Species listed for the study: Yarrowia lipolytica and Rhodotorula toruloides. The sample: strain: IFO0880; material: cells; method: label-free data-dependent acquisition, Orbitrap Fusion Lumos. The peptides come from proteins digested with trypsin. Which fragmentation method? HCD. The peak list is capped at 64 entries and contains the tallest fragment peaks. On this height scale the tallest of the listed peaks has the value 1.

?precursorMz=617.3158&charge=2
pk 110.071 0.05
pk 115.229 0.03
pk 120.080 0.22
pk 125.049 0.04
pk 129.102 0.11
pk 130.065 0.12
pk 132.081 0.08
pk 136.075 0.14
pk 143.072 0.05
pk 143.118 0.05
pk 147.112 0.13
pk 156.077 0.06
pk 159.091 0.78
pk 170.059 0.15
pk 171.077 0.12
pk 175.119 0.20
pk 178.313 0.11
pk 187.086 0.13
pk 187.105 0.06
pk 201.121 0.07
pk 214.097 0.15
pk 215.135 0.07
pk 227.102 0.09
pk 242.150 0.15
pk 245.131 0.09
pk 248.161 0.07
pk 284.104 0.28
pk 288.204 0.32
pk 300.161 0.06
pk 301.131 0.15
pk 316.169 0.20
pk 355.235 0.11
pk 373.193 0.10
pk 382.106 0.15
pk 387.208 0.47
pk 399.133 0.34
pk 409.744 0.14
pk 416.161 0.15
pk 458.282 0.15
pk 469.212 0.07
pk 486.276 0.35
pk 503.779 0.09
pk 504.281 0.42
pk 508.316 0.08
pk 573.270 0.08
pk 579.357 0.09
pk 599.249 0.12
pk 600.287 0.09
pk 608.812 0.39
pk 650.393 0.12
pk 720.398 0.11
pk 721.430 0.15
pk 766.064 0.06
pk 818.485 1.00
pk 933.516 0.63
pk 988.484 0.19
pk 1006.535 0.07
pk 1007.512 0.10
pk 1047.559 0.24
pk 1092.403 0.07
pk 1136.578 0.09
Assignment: WNDPAAAFLTK, confident, 99%
Theoretical neutral mass: 1232.6190 Da | Precursor error: -1.6 ppm | Explained intensity: 48% | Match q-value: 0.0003 | Observed mass: 1232.617 Da | Residues the ladder does not order: F8-L9
Assignments: 818.485 = y8, 159.091 = imm(W), 933.516 = y9, 608.812 = precursor-NH3++, 399.133 = b3-NH3, 284.104 = b2-NH3, 1047.559 = y10, 120.080 = imm(F), 301.131 = b2, 416.161 = b3, 721.430 = y7, 409.744 = y8++, 147.112 = y1, 650.393 = y6, 129.102 = y1-H2O, 579.357 = y5, 508.316 = y4, 248.161 = y2